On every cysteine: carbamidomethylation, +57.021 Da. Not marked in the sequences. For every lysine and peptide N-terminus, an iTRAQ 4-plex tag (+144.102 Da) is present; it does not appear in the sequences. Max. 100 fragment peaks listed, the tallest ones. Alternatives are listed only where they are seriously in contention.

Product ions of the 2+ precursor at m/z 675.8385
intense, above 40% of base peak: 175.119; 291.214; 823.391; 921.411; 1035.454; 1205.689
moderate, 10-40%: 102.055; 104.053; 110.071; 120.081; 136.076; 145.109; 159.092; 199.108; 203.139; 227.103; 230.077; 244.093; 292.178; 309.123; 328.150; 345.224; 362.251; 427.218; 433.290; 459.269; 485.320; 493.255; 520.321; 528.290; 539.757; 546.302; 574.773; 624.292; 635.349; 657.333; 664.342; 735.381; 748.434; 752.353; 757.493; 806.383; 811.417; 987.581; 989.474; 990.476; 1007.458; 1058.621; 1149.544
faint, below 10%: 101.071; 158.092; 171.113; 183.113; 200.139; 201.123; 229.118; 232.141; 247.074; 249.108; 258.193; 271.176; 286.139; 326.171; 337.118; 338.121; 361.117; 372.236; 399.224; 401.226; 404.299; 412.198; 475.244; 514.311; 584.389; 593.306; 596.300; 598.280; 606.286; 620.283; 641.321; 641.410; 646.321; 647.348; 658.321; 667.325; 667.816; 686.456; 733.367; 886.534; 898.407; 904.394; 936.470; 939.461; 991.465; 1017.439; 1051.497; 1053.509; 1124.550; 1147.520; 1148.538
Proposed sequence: SLNSEMDNILA, secure
Modifications: only the fixed ones
Formula: C53[13C]3H95N14[15N]O21S
Precursor mass error: +0.4 ppm
Intensity explained: 30%
Protein match: Trifunctional enzyme subunit alpha, mitochondrial (Hadha, Q8BMS1)
Protein positions: 647-657
Protein's organism: Mus musculus
Order taken from the database: E5-M6, L10-A11
Peak annotations: {"imm E": 102.055, "imm M": 104.053, "tag ion": 145.109, "y(2)": 203.139, "b(1)": 232.141, "b(2)": 345.224, "int(MDN)": 361.117, "b(3)": 459.269, "b(4)-H2O": 528.290, "b(4)": 546.302, "b(5)-H2O": 657.333, "b(5)-NH3": 658.321, "parent-NH3++": 667.325, "b(6)": 806.383, "b(7)": 921.411, "a(8)": 1007.458, "b(8)-H2O": 1017.439, "b(8)": 1035.454, "b(9)": 1148.538}

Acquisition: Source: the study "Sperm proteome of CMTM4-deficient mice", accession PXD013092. Sample organism: Mus musculus. The sample: material: sperm; itraq mix: Cmtm4 knockout and wild type. Enzymatic digestion was performed using trypsin. These spectra were measured on Q Exactive.